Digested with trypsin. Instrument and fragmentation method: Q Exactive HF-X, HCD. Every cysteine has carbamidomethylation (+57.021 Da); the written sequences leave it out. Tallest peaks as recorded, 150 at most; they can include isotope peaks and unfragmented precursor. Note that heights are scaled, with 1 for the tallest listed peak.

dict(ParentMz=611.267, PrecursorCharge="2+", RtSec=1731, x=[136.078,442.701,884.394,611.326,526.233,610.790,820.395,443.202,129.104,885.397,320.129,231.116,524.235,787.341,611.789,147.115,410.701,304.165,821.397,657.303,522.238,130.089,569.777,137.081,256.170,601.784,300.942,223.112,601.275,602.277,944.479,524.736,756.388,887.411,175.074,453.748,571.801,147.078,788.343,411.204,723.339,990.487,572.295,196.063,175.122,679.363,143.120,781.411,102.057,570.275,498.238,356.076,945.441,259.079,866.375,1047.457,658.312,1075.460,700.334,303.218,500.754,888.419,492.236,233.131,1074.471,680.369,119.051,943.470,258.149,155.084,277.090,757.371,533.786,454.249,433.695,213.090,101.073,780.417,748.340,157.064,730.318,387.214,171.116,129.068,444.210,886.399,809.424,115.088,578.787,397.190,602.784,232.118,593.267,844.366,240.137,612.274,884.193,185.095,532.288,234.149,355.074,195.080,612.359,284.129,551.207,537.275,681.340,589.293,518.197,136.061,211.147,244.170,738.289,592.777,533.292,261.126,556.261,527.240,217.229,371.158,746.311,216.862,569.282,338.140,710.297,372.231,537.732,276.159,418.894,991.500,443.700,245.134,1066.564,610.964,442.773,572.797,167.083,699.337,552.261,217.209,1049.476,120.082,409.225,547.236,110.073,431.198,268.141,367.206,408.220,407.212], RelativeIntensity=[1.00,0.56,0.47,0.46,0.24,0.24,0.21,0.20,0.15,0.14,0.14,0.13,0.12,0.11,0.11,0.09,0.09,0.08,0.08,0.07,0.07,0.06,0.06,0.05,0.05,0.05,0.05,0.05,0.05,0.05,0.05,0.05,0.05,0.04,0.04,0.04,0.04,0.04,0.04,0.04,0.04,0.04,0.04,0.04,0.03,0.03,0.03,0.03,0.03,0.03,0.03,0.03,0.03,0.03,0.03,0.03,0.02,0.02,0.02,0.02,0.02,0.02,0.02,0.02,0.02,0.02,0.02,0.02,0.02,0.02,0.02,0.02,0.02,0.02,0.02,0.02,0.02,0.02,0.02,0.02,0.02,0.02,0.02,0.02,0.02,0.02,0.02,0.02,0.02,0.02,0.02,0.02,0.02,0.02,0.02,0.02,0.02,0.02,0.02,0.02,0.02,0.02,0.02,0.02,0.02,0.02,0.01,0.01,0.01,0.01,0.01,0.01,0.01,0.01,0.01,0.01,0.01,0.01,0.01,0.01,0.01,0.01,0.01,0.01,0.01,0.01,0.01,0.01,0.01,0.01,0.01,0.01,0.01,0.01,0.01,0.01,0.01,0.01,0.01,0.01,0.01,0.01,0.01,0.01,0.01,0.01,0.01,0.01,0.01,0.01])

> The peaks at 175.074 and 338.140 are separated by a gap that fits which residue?
Measured gap 163.066 versus residue mass 163.063: a match to tyrosine (Y).

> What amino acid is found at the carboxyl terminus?
Lysine, symbol K.

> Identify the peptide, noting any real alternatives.
#1 SSYPGESM[Oxidation]GYK (prob. 99%)

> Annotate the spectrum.
136.078: imm Y
442.701: y8^2+
884.394: y8
820.395: y8-CH4SO
443.202: y8^2+ isotope
129.104: y1-H2O
885.397: y8 isotope
320.129: b3-H2O
524.235: y9^2+
787.341: y7
147.115: y1
410.701: y8-CH4SO^2+
821.397: y8-CH4SO isotope
130.089: y1-NH3
137.081: imm Y isotope
601.275: y5
524.736: y9^2+ isotope
175.074: b2
147.078: a2
788.343: y7 isotope
411.204: y8-CH4SO^2+ isotope
723.339: y7-CH4SO
102.057: imm E
1047.457: y9
492.236: y9-CH4SO^2+
233.131: YP-CO internal
155.084: PG internal
433.695: y8-H2O^2+
157.064: b2-H2O
730.318: y6
886.399: y8 2nd isotope
284.129: PGE internal
537.275: y5-CH4SO
518.197: PGESM[Oxidation] internal
261.126: YP internal
338.140: b3
443.700: y8^2+ 2nd isotope
367.206: y3

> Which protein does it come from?
Putative oligopeptide ABC transporter, oligopeptide-binding protein, OppA (BTBSAS_40075, A0A2X0S8U1, Brochothrix thermosphacta), residues 470 to 480 (other genes whose proteins hold it: 1).

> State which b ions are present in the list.
b2 and b3.